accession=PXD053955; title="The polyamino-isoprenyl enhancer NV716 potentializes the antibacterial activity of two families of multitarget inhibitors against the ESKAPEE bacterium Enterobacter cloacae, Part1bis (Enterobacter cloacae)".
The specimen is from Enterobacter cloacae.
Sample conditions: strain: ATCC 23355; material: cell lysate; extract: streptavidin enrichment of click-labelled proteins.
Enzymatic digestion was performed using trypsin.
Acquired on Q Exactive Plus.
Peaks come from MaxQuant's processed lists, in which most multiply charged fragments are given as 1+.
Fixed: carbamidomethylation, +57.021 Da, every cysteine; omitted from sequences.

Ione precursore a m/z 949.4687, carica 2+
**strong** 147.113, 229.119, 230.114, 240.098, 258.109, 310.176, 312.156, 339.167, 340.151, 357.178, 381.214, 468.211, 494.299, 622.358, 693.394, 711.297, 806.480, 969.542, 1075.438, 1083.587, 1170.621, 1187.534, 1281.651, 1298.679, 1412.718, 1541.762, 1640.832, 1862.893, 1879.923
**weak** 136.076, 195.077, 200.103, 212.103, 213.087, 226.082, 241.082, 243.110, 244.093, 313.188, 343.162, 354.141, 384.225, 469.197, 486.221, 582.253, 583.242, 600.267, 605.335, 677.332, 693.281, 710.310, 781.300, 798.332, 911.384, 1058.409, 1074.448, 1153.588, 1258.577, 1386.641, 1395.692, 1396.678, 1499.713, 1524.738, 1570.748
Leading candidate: QEVENQSNYIAQLAYK, 0.99
Mods: none
Molecular formula: C83H128N22O29
Monoisotopic mass: 1896.9218 Da
Bond coverage: 14 of 15
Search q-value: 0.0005
Protein: SEC-C domain-containing protein (HWQ14_16325, A0A7H8UI14)
Position in protein: 884-899
Species: Enterobacter cloacae
Observed mass: 1896.923 Da
Peaks accounted for:
* 147.11 = y1
* 310.18 = y2
* 381.21 = y3
* 494.30 = y4
* 622.36 = y5
* 693.39 = y6
* 806.48 = y7
* 969.54 = y8
* 1083.59 = y9
* 1170.62 = y10
* 1298.68 = y11
* 1412.72 = y12
* 1541.76 = y13
* 1640.83 = y14
* 258.11 = b2
* 357.18 = b3
* 486.22 = b4
* 600.27 = b5
* 605.34 = y5-NH3
* 1153.59 = y10-NH3
* 1281.65 = y11-NH3
* 1395.69 = y12-NH3
* 1524.74 = y13-NH3
* 240.10 = b2-H2O
* 241.08 = b2-NH3
* 339.17 = b3-H2O
* 340.15 = b3-NH3
* 468.21 = b4-H2O
* 469.20 = b4-NH3
* 582.25 = b5-H2O
* 583.24 = b5-NH3
* 710.31 = b6-H2O
* 711.30 = b6-NH3
* 798.33 = b7-NH3
* 911.38 = b8-H2O
* 1074.45 = b9-H2O
* 1075.44 = b9-NH3
* 1187.53 = b10-H2O
* 1258.58 = b11-H2O
* 1386.64 = b12-H2O
* 1499.71 = b13-H2O
* 1570.75 = b14-H2O
* 230.11 = a2
* 200.10 = internal-AQ
* 226.08 = internal-EN-H2O
* 229.12 = internal-EV
* 243.11 = internal-NQ
* 244.09 = internal-EN
* 313.19 = internal-IAQ
* 343.16 = internal-VEN
* 384.23 = internal-AQLA
* 136.08 = imm Y
* 1396.68 = y12-NH3 M+1